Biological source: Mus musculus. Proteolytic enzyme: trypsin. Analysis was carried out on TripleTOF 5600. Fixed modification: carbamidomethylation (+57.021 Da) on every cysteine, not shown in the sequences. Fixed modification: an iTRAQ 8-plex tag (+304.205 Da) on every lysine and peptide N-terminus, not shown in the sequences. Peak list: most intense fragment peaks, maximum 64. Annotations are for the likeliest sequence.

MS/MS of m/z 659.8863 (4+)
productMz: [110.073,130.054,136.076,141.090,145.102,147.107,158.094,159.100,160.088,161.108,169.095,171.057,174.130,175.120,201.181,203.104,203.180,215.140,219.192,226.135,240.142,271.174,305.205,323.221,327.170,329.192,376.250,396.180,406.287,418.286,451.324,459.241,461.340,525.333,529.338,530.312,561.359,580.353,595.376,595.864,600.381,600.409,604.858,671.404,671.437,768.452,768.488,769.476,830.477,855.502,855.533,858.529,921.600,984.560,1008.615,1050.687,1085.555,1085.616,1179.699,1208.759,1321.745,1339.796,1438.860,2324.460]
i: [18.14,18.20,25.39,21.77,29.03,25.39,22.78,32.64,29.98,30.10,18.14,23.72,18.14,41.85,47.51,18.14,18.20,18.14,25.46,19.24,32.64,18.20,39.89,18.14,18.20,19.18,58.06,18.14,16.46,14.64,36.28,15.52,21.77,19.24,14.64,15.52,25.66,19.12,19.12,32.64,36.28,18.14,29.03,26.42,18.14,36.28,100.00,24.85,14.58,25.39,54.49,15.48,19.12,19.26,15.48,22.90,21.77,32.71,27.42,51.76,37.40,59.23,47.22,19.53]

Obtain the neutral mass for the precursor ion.
(m/z − 1.00728) × 4 = 2635.516 Da.

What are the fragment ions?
{"175.12": "y1", "529.34": "y4", "600.38": "y5", "768.49": "y7", "855.50": "y8", "984.56": "y9", "1085.62": "y10", "376.25": "b1", "1050.69": "b4", "561.36": "b5(2+)", "1208.76": "b6", "1339.80": "b7", "1438.86": "b8", "158.09": "y1-17", "271.17": "y2-17", "595.86": "b6-18(2+)", "461.34": "a2", "327.17": "int. SPAA"}

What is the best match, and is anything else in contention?
#1 ALKEASMVITESPAALQLR (99%)